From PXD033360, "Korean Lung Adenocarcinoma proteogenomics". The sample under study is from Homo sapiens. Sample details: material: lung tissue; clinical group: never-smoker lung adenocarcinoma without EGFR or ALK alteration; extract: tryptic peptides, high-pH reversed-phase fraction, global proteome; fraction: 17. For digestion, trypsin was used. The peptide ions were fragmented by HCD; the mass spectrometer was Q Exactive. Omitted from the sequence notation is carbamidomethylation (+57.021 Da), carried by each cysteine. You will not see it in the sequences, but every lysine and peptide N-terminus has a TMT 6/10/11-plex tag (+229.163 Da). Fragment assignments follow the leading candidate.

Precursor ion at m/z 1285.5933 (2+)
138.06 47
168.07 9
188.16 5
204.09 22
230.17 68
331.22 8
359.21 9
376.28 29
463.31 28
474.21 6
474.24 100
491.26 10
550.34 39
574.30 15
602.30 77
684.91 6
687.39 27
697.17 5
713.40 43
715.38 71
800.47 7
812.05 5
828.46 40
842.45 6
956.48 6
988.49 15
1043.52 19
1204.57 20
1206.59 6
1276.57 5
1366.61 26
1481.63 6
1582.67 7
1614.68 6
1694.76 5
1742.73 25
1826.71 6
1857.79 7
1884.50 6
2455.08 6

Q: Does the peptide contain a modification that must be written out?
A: No, nothing to report.

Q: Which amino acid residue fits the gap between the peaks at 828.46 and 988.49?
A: Peak-to-peak difference 160.03; matches cysteine (C) with carbamidomethylation, residue mass 160.03.

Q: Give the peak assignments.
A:
m/z 376.28: y1 +K
m/z 463.31: y2 +S
m/z 550.34: y3 +S
m/z 713.40: y4 +Y
m/z 842.45: y5 +E
m/z 956.48: y6 +N
m/z 1043.52: y7 +S
m/z 1206.59: y8 +Y
m/z 1366.61: y9 +C
m/z 1481.63: y10 +D
m/z 1582.67: y11 +T
m/z 1742.73: y12 +C
m/z 359.21: b1 +E
m/z 474.24: b2 +D
m/z 602.30: b3 +Q
m/z 715.38: b4 +L
m/z 828.46: b5 +L
m/z 988.49: b6 +C
m/z 1204.57: b8 +TD
m/z 1614.68: b11 +CYS
m/z 1857.79: b13 +NE
m/z 331.22: a1
m/z 574.30: a3
m/z 687.39: a4
m/z 800.47: a5
m/z 1276.57: precursor-H2O^2
m/z 230.17: whole tag

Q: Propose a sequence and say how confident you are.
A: EDQLLCTDCYSNEYSSK
Probability correct: 0.99
Next best: nothing close

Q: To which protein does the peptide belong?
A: Four and a half LIM domains protein 2 (FHL2, Q14192), residues 84 to 100.